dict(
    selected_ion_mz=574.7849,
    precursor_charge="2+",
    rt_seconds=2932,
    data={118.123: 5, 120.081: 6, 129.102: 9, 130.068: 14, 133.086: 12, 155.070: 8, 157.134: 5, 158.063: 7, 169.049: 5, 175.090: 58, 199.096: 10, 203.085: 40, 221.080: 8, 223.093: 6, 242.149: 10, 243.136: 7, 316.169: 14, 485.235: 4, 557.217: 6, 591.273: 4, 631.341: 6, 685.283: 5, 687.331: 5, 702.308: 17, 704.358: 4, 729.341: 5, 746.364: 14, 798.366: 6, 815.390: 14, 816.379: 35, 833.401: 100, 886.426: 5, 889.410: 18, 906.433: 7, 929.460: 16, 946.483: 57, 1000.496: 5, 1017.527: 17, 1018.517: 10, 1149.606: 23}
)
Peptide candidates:
1. MAISDKDQQL | 99%
Mods: none
Formula: C47H81N13O18S
Theoretical neutral mass: 1147.5543 Da
Intensity explained: 69%
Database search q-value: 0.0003
Source protein: Golgin subfamily B member 1 (GOLGB1, Q14789)
Organism: Homo sapiens
Precursor neutral mass: 1147.555 Da
Residues whose order the peaks leave open: K6-Q8, Q9-L10
Labelled peaks: 175.090 [a(2)], 203.085 [b(2)], 242.149 [y(2)-H2O], 243.136 [y(2)-NH3], 316.169 [b(3)], 485.235 [y(4)-H2O], 631.341 [y(5)], 729.341 [y(6)-NH3], 746.364 [y(6)], 815.390 [y(7)-H2O], 816.379 [y(7)-NH3], 833.401 [y(7)], 889.410 [b(8)], 929.460 [y(8)-NH3], 946.483 [y(8)], 1000.496 [y(9)-NH3], 1017.527 [y(9)]

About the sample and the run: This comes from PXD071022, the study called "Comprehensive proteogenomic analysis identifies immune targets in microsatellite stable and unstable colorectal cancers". Sample organism: Homo sapiens. Sample details: material: primary tumor tissue (rectum); clinical group: rectum adenocarcinoma; extract: HLA class I peptides (W6/32 immunoprecipitation). The analysis was done without digesting the sample with a protease. These spectra were measured on Orbitrap Ascend.